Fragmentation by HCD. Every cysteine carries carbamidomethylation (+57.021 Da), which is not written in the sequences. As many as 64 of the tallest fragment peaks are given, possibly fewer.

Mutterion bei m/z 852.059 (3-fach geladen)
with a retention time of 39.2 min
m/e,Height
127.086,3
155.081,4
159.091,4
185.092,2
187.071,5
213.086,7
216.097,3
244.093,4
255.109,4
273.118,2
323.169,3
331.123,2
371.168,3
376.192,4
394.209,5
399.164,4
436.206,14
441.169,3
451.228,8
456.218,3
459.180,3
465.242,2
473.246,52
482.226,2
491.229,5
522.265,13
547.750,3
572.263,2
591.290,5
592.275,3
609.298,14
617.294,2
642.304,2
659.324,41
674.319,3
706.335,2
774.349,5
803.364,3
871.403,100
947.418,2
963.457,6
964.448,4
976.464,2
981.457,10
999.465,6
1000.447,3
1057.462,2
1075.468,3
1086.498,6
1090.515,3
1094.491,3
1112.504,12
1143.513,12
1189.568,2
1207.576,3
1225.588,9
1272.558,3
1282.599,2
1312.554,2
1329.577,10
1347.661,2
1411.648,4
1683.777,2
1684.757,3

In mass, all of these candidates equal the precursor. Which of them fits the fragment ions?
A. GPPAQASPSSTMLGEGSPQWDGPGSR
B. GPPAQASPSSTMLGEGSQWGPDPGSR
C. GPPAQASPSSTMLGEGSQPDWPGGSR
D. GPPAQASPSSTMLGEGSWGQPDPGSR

(C)

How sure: 0.99
Ion assignments: 376.192 [y_4]; 473.246 [y_5 +P]; 659.324 [y_6 +W]; 774.349 [y_7 +D]; 871.403 [y_8 +P]; 436.206 [y_8++]; 999.465 [y_9 +Q]; 1086.498 [y_10 +S]; 1143.513 [y_11 +G]; 572.263 [y_11++]; 1272.558 [y_12 +E]; 1329.577 [y_13 +G]; 155.081 [b_2 +GP]; 323.169 [b_4 +PA]; 451.228 [b_5 +Q]; 522.265 [b_6 +A]; 609.298 [b_7 +S]; 981.457 [b_11]; 1112.504 [b_12 +M]; 1225.588 [b_13 +L]; 1282.599 [b_14 +G]; 1411.648 [b_15 +E]; 456.218 [y_5-NH3]; 642.304 [y_6-NH3]; 491.229 [y_9-H2O++]; 1312.554 [y_13-NH3]; 591.290 [b_7-H2O]; 592.275 [b_7-NH3]; 963.457 [b_11-H2O]; 1094.491 [b_12-H2O]; 1207.576 [b_13-H2O]; 127.086 [a_2]; 185.092 [SP internal]; 187.071 [GE internal]; 213.086 [PD internal]; 216.097 [SQ internal]; 244.093 [GEG internal]; 255.109 [GSQ-H2O internal]; 273.118 [GSQ internal]; 331.123 [GEGS internal]; 394.209 [PPAQ internal]; 399.164 [PDW internal]; 465.242 [PPAQA internal]; 617.294 [PSSTML internal]; 159.091 [imm W]